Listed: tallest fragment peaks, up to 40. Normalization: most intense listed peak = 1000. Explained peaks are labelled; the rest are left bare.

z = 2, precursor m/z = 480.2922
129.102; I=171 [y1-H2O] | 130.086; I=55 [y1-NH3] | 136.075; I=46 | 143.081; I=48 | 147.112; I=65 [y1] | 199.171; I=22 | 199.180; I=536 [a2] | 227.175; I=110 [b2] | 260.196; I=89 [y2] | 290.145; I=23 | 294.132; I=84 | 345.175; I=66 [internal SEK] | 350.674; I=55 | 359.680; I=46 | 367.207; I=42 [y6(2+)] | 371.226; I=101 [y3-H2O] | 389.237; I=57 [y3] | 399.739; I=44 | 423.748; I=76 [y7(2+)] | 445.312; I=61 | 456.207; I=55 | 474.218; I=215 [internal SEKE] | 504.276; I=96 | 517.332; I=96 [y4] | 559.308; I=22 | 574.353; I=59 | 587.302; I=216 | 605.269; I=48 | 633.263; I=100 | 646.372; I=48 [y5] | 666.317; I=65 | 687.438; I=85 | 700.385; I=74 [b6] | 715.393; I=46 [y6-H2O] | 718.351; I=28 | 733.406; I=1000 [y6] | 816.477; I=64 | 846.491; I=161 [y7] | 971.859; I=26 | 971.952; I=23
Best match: LISEKEIK - 99%
Modifications: none | Theoretical neutral mass: 958.5699 Da | Mass error: -0.1 ppm | Intensity explained: 70% | Bonds covered: 7 of 7 | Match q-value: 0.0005 | Protein's organism: Spironucleus salmonicida | Neutral mass: 958.570 Da | Order not shown by the fragments: none
Another precursor seems to contribute: AAELEGKLK (2+), giving b2 = 143.08, y4 = 445.31, y5 = 574.35, y6 = 687.44, y7 = 816.48

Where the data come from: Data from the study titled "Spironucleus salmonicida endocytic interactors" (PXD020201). Species sampled: Spironucleus salmonicida. Sample conditions: extract: native anti-HA co-immunoprecipitation eluate. The protease used was trypsin. Data acquired on Orbitrap Fusion Lumos.